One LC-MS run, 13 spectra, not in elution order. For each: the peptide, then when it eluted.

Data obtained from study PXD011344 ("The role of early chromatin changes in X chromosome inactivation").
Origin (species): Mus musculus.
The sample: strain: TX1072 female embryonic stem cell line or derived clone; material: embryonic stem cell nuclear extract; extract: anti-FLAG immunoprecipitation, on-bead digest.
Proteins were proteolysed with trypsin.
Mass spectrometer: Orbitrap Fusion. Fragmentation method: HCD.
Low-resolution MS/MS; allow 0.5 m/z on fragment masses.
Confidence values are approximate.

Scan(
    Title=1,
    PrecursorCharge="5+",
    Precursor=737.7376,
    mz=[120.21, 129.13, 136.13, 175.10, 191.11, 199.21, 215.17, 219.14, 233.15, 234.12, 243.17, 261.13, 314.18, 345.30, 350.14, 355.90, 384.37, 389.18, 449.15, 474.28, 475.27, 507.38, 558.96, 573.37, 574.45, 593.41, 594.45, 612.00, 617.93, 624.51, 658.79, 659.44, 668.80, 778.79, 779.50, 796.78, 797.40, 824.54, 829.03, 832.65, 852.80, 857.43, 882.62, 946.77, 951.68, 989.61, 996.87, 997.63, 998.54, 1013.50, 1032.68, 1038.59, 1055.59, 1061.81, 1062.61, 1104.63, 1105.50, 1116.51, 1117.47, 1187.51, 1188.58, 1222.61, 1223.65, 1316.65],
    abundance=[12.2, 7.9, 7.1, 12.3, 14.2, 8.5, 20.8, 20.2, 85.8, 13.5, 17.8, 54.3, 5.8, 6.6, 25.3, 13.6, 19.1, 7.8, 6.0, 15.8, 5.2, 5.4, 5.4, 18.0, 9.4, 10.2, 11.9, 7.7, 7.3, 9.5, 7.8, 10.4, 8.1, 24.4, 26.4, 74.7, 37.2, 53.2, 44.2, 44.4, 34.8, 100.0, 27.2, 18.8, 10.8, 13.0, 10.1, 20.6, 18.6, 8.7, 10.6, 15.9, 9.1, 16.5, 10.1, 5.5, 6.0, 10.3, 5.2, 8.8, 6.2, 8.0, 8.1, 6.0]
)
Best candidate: FLLEAGADQEHKTDEMHTALMEACMDGHVEVAR, probability 99%
Fragment ions: immonium F 120.21, y1 175.10, a2 233.15, b2-H2O 243.17, b2 261.13, y3 345.30, y6(2+) 355.90, y7(2+) 384.37, y4 474.28, y4 isotope 475.27, y9(2+) 507.38, y10(2+) 558.96, y5 573.37, y11(2+) 594.45, y12(2+) 658.79, b14(2+) 778.79, b23(3+) 857.43, y8 882.62, y9 1013.50, y29(3+) 1061.81, y30(3+) 1104.63, y10 1116.51, y10 isotope 1117.47, y11 1187.51, y11 isotope 1188.58, y12 1316.65
Elution time: 66.4 minutes

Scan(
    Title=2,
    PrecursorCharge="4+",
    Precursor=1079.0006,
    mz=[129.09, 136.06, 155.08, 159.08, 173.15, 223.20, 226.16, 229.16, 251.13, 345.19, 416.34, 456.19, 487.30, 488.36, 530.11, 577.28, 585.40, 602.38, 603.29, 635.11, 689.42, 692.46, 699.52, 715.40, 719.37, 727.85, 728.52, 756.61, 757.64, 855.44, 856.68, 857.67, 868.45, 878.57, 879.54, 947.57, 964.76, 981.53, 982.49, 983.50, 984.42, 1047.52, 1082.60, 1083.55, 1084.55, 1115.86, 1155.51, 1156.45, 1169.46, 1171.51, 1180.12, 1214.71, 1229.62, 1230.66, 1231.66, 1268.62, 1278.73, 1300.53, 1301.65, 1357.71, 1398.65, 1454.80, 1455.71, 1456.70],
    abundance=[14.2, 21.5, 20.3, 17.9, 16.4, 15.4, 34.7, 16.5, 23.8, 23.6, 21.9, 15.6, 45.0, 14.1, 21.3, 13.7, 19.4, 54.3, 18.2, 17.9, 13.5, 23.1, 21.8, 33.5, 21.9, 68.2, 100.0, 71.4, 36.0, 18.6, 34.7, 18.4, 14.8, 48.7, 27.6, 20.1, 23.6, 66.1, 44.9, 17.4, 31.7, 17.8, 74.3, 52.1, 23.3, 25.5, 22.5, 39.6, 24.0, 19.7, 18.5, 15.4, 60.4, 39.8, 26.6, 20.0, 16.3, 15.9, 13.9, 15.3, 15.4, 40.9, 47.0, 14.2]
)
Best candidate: FGMDKIYEGQVEVNGGEYNVESIDGQPGAFTCYLDAGLAR, probability 99%
Fragment ions: immonium Y 136.06, b4(2+) 226.16, y2-NH3 229.16, y4 416.34, y5 487.30, y5 isotope 488.36, b10(2+) or y6-NH3 585.40, y6 602.38, y6 isotope 603.29, b11(2+) 635.11, b6 692.46, b12(2+) 699.52, y7 715.40, y14(2+) 727.85, b7 855.44, y8 878.57, y8 isotope 879.54, y9 981.53, y9 isotope 982.49, b8 984.42, y10 1082.60, y10 isotope 1083.55, b20(2+) 1115.86, b10 1169.46, b21-NH3(2+) or b21-H2O(2+) 1171.51, b21(2+) 1180.12, b22-H2O(2+) 1214.71, y11 1229.62, b11 1268.62, y12 1300.53, y12 isotope 1301.65, y13 1357.71, y14 1454.80
Elution time: 102.0 minutes

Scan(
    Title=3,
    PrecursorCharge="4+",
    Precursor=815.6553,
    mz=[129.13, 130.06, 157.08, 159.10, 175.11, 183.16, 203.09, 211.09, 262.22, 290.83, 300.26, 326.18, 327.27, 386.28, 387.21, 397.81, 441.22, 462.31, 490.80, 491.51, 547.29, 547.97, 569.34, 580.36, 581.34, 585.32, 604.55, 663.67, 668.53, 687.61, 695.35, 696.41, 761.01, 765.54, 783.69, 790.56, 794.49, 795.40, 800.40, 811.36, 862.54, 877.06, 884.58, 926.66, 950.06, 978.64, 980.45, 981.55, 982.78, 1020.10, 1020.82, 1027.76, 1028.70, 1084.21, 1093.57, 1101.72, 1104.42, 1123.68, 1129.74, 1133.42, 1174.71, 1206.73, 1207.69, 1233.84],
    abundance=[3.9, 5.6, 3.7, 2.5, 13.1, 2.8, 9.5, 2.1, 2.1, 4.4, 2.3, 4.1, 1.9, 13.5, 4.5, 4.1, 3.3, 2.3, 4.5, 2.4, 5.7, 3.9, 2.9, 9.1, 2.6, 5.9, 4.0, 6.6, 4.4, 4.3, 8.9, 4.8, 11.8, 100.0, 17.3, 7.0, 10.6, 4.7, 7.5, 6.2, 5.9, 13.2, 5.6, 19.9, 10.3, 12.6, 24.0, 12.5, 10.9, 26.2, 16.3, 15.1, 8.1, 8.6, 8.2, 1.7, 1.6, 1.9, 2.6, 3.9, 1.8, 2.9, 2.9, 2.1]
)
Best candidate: TTPLDDKLMASVHQSQSDVLLGEVDGHPNR, probability 99%
Fragment ions: y1-H2O 157.08, y1 175.11, b2 203.09, y4(2+) 262.22, y5(2+) 290.83, b3 300.26, y3 386.28, y3 isotope 387.21, y7(2+) 397.81, y8(2+) 462.31, y9(2+) 490.80, y10(2+) 547.29, y5 580.36, y5 isotope 581.34, y6 695.35, y6 isotope 696.41, y7 794.49, y7 isotope 795.40, b16(2+) 877.06, b8 884.58, y26(3+) 950.06, y9 980.45, y9 isotope 981.55, y28(3+) 1020.10, b19(2+) 1027.76, b20(2+) 1084.21, y10 1093.57, y11 1206.73, b23(2+) 1233.84
Elution time: 59.2 minutes

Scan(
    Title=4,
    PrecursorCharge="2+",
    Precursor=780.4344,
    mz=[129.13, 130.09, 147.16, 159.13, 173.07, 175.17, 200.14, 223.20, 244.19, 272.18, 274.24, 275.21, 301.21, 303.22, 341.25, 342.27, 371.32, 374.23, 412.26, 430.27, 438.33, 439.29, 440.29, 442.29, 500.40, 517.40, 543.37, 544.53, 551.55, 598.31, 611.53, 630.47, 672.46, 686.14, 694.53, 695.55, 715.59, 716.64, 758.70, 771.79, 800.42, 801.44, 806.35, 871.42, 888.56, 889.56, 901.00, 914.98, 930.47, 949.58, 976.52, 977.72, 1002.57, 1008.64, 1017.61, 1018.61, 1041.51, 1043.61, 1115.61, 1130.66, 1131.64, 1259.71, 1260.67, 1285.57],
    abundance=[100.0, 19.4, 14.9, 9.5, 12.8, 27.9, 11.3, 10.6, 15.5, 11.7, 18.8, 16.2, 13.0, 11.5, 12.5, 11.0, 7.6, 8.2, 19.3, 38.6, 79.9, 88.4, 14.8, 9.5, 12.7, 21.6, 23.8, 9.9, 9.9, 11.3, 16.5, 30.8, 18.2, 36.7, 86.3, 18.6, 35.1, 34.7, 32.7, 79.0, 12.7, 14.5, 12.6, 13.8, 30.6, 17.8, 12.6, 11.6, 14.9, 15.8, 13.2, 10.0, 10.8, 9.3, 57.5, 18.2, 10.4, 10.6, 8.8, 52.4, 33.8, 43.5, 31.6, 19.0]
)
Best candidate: TAKELEEEITLRK, probability 99%
Fragment ions: y1-H2O 129.13, y1 147.16, b2 173.07, b3 301.21, y2 303.22, y6-H2O(2+) 371.32, b4-H2O 412.26, b4 430.27, y4-NH3 or y8-H2O(2+) 500.40, y4 517.40, b5 543.37, b5 isotope 544.53, y5 630.47, b6 672.46, y11(2+) 694.53, prec-H2O(2+) 771.79, b7 801.44, y7 888.56, y7 isotope 889.56, b8 930.47, y8 1017.61, y8 isotope 1018.61, b9 1043.61, y9 1130.66, y9 isotope 1131.64, y10 1259.71, y10 isotope 1260.67
Elution time: 22.1 minutes

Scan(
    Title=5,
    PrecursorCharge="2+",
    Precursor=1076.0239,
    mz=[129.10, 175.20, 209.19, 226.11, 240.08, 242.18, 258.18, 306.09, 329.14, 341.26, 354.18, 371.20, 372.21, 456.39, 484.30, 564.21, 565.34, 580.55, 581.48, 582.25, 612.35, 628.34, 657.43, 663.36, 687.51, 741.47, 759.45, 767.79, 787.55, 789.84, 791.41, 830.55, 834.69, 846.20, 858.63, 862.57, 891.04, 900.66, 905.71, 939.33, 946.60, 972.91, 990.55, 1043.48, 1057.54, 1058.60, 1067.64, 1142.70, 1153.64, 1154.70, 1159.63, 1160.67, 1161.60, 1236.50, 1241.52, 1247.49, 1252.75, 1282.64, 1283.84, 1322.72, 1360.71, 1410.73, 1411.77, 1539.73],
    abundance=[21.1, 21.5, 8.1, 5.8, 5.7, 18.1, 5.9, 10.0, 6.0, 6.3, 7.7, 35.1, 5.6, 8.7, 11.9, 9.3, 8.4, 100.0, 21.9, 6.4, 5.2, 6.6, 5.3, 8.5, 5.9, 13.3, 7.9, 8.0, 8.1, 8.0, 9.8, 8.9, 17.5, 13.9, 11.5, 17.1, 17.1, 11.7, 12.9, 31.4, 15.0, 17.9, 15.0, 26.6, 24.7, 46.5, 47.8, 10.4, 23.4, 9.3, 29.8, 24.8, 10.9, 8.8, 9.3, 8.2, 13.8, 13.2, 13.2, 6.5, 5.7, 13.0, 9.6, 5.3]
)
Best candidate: LQEIKEQEYQAQVEEMR, probability 99%
Fragment ions: y1 175.20, b2 242.18, y2 306.09, b3-NH3 354.18, b3 371.20, b3 isotope 372.21, a4 456.39, b4 484.30, y4 564.21, b5 612.35, y5 663.36, b6 741.47, y6 791.41, y13(2+) 834.69, y7 862.57, y14(2+) 891.04, y15-H2O(2+) 946.60, y8 990.55, y9 1153.64, y9 isotope 1154.70, y10 1282.64, b11 1360.71, y11 1410.73, y11 isotope 1411.77, y12 1539.73
Elution time: 35.1 minutes

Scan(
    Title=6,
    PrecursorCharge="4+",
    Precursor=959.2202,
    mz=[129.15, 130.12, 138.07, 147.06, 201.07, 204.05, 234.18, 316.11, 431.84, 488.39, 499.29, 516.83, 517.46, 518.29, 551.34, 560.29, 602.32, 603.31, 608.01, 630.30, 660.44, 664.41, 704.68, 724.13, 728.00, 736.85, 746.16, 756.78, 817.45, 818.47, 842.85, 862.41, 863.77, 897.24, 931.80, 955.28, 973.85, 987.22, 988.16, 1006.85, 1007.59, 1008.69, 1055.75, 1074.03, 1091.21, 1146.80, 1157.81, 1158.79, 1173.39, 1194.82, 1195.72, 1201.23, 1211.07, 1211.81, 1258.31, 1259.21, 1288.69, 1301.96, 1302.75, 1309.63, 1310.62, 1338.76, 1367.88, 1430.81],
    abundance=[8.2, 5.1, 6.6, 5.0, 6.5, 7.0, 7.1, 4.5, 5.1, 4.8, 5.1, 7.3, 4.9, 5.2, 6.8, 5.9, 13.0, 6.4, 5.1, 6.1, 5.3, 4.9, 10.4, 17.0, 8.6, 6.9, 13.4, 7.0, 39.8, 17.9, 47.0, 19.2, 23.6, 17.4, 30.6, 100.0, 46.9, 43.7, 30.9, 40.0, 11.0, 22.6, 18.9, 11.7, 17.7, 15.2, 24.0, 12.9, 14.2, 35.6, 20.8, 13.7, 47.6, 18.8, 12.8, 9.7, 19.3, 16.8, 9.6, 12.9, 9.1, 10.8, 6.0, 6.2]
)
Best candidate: RAVSTSPYLGSLSNGYAHPSGTALHYDDVPCVNGSLK, probability 98%
Fragment ions: a1 or y1-H2O 129.15, y1 147.06, b8(2+) 431.84, b9(2+) 488.39, y5 518.29, b11(2+) 560.29, b6 602.32, b6 isotope 603.31, b13(2+) 660.44, y13(2+) 724.13, y21(3+) 728.00, b15(2+) 746.16, y8 817.45, y8 isotope 818.47, b25(3+) 842.85, b8 862.41, b26(3+) 897.24, b18(2+) 931.80, b28(3+) 973.85, y19(2+) 987.22, b29(3+) 1006.85, y20(2+) 1055.75, y21(2+) 1091.21, y11 1146.80, b24(2+) 1194.82, y23(2+) 1201.23, y24(2+) 1258.31, y25(2+) 1301.96, y12 1309.63, y12 isotope 1310.62
Elution time: 56.3 minutes

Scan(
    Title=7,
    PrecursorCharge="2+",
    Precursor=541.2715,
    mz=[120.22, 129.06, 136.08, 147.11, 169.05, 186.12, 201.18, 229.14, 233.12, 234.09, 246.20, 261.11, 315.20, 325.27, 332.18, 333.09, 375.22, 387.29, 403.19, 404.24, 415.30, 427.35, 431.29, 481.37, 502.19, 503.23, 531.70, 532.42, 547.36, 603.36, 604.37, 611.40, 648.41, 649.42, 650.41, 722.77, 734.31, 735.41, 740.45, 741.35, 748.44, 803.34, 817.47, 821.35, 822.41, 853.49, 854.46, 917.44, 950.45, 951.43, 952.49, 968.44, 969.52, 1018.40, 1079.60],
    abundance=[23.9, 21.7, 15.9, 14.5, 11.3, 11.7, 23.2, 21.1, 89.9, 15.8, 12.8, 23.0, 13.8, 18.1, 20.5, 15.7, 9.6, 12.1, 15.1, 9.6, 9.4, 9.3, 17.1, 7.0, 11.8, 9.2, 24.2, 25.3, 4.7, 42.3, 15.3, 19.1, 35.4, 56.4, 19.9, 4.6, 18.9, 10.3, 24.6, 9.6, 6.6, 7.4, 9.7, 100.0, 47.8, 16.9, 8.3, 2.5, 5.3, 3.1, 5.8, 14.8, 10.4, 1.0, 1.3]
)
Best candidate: LFSMGDVNAK, probability 99%
Fragment ions: y1-H2O 129.06, y1 147.11, y2-NH3 201.18, a2 233.12, b2 261.11, y3-NH3 315.20, y3 332.18, y4 431.29, prec-H2O(2+) 532.42, y6 603.36, y6 isotope 604.37, y7 734.31, y7 isotope 735.41, y8-H2O 803.34, y8 821.35, y8 isotope 822.41, b9-H2O 917.44, y9-H2O 950.45, y9 968.44, y9 isotope 969.52
Elution time: 38.8 minutes

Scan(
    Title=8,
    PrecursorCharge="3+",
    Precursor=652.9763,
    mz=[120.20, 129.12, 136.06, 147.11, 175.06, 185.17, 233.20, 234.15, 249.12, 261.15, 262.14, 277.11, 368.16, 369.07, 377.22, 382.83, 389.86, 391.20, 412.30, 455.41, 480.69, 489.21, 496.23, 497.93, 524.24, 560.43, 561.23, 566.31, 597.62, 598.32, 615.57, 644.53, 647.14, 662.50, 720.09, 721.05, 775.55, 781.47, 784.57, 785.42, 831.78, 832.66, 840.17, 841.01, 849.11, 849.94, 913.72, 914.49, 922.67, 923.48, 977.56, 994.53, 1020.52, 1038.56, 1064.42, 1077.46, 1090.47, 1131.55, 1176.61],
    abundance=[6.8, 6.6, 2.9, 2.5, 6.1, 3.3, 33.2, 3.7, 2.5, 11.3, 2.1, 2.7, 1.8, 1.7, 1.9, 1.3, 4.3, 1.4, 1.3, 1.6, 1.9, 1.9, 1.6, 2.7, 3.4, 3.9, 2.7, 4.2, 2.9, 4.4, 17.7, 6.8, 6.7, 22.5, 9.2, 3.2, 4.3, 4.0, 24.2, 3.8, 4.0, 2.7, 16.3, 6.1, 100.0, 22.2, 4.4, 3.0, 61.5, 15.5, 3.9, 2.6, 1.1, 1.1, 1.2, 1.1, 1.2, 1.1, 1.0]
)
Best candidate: LFEEDEREKEQFCVR, probability 99%
Fragment ions: immonium F 120.20, y1 175.06, a2 233.20, b2 261.15, y4 524.24, y14(3+) 615.57, prec-H2O(3+) 647.14, y10(2+) 662.50, y11(2+) 720.09, y6 781.47, y12(2+) 784.57, y13-H2O(2+) or y13-NH3(2+) 840.17, y13(2+) 849.11, y14(2+) 922.67, y8 1038.56
Elution time: 31.9 minutes

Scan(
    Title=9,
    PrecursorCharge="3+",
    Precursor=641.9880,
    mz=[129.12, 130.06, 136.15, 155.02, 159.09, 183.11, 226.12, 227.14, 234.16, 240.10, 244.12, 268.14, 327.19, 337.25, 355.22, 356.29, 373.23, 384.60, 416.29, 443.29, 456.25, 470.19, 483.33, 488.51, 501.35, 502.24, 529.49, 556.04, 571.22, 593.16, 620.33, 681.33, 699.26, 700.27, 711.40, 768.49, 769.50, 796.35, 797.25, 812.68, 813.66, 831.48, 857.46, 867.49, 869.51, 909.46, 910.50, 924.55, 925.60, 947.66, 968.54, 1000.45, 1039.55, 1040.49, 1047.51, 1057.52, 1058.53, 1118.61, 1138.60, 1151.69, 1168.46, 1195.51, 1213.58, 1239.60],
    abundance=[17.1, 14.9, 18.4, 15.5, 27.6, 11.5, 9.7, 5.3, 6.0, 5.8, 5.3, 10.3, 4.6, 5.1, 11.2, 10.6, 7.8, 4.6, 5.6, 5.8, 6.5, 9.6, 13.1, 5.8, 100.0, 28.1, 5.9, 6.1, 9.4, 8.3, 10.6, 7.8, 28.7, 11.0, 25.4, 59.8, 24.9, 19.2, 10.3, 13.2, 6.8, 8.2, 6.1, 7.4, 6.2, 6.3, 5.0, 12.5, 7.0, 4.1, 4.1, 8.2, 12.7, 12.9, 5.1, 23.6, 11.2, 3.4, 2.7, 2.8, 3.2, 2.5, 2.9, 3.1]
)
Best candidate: TPQEDQWDGVGPIPGLSK, probability 99%
Fragment ions: y1-H2O 129.12, immonium W 159.09, y2 234.16, b3 327.19, b4 456.25, y5-H2O 483.33, y5 501.35, y5 isotope 502.24, b5 571.22, b6-H2O 681.33, b6 699.26, b6 isotope 700.27, y7 711.40, y8 768.49, y8 isotope 769.50, y9 867.49, y10 924.55, y10 isotope 925.60, b8 1000.45, y11 1039.55, b9 1057.52, b9 isotope 1058.53, b11-H2O 1195.51, b11 1213.58
Elution time: 70.0 minutes

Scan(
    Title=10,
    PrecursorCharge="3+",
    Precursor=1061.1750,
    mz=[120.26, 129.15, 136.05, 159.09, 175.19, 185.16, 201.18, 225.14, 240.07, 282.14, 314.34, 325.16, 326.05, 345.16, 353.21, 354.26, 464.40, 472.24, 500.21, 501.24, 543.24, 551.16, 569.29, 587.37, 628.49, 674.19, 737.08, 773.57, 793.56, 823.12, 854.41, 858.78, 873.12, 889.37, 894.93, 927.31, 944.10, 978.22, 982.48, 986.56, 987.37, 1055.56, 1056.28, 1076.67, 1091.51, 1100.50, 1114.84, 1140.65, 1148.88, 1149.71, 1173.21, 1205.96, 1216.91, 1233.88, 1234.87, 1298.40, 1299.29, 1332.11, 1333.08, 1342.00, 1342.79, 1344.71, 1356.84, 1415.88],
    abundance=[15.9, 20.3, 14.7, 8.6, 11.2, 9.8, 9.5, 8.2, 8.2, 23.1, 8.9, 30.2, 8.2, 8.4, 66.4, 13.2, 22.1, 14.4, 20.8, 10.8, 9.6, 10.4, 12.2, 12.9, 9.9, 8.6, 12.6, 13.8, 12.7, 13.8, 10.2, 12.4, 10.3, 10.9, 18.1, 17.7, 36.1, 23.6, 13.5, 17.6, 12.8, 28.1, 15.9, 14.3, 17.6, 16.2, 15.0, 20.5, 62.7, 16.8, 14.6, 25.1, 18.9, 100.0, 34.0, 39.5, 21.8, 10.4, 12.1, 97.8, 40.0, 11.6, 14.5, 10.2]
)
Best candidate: [Gln->pyro-Glu]-QIGAFSEGINNLTHMLKEDDMFKDFAAR, probability 99%
Fragment ions: y3(2+) 159.09, y1 175.19, b2 225.14, b3 282.14, a4 325.16, b4 353.21, b4 isotope 354.26, y4 464.40, a5 472.24, b5 500.21, b6-H2O 569.29, b6 587.37, y12(2+) 737.08, y13(2+) 793.56, y7 854.41, y14(2+) 858.78, y23(3+) 894.93, y15(2+) 927.31, y24(3+) 944.10, y16(2+) 978.22, b10-H2O 982.48, y26(3+) 986.56, prec-H2O(3+) 1055.56, y18(2+) 1091.51, y9 1100.50, y19(2+) 1148.88, y21(2+) 1233.88, y22(2+) 1298.40, y23(2+) 1342.00, y11 1344.71
Elution time: 111.0 minutes

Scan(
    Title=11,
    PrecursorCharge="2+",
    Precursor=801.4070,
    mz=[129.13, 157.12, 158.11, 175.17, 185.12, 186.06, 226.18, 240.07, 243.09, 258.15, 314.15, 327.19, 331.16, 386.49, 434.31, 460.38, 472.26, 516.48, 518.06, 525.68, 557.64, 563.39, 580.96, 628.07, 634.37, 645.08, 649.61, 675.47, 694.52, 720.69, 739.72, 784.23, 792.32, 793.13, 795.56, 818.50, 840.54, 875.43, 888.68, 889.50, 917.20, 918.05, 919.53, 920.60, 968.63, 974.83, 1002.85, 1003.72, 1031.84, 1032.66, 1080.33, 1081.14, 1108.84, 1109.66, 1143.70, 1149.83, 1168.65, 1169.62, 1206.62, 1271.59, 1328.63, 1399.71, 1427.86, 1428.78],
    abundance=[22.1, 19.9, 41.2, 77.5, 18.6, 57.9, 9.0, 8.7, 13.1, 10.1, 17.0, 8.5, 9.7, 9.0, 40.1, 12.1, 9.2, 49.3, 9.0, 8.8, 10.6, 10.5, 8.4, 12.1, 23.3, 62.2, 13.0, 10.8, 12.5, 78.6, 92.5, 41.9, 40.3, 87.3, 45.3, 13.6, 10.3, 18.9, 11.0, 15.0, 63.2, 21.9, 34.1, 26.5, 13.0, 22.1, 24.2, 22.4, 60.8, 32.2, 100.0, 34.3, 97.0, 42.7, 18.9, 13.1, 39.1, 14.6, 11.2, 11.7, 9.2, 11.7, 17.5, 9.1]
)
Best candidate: ALEQERLQAECGVR, probability 99%
Fragment ions: y1-H2O or a2 157.12, y1-NH3 158.11, y1 175.17, b2 185.12, b3 314.15, y3 331.16, y4 434.31, y9(2+) 516.48, y5 563.39, y10(2+) 580.96, y6 634.37, y11(2+) 645.08, prec-H2O(2+) 792.32, b7 840.54, y8 875.43, b8 968.63, y10-NH3 1143.70, b10 1168.65, b10 isotope 1169.62, b11 1271.59, b12 1328.63, y12-H2O or a13 1399.71, b13 1427.86, b13 isotope 1428.78
Elution time: 24.0 minutes

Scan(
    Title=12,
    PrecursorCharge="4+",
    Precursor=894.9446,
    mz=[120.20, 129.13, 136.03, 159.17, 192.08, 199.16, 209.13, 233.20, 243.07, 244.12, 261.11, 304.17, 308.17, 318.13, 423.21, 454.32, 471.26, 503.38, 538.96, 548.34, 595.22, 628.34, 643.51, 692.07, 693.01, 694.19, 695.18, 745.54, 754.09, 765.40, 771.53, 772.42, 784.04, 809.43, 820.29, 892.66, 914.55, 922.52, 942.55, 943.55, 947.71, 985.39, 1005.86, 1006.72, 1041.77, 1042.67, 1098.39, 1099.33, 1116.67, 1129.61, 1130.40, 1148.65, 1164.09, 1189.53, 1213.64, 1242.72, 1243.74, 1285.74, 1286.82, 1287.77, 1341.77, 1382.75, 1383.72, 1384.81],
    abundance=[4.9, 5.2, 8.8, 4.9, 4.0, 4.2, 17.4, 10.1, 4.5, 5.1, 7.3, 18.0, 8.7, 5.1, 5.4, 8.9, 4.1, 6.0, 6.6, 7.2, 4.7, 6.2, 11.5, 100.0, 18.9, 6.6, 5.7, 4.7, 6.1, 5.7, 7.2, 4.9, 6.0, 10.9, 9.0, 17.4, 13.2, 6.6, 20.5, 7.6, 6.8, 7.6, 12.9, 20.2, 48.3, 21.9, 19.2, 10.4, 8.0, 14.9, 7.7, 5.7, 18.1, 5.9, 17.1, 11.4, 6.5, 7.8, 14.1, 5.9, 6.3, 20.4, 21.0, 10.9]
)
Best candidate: AHVDSFNYAALEGLSHAVQAIPPFEFAFKDER, probability 99%
Fragment ions: immonium F 120.20, immonium Y 136.03, b2 209.13, y2 304.17, b3 308.17, b4 423.21, b9(2+) 503.38, b10(2+) 538.96, y10(2+) 643.51, y11(2+) 692.07, y6 765.40, b7 771.53, y13(2+) 784.04, b17(2+) 892.66, b19(2+) 1005.86, b20(2+) 1041.77, b21(2+) 1098.39, b11 1189.53, y10 1285.74, y23(2+) 1286.82, y11 1382.75, y11 isotope 1383.72
Elution time: 98.3 minutes

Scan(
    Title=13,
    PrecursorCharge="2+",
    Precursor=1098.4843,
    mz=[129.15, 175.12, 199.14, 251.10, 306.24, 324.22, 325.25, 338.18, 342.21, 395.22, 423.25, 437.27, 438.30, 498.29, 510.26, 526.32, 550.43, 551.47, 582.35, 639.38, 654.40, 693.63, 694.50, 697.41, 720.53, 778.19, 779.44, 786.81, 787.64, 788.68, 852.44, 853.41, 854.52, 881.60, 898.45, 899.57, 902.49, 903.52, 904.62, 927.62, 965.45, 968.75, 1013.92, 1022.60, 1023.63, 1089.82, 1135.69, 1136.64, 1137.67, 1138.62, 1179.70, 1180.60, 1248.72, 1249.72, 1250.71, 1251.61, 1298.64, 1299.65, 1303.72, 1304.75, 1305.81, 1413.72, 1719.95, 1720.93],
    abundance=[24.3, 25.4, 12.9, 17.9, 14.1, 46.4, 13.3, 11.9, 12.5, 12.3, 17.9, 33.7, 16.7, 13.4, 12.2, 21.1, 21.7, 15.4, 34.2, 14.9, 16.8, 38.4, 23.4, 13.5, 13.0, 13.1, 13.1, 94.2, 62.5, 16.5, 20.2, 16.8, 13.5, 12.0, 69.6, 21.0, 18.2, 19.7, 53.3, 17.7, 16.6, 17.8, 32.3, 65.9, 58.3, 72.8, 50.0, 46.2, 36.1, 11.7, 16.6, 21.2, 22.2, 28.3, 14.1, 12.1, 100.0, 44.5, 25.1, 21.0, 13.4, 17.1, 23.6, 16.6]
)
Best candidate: MKEHQEDPEMLMDLMYR, probability 99%
Fragment ions: y1 175.12, y2 338.18, a4 or b8(2+) 498.29, b4 526.32, y4 582.35, b5 654.40, y5 697.41, b7 898.45, b7 isotope 899.57, y14(2+) 904.62, prec-H2O(2+) 1089.82, y10 1298.64, y10 isotope 1299.65, y11 1413.72
Elution time: 59.6 minutes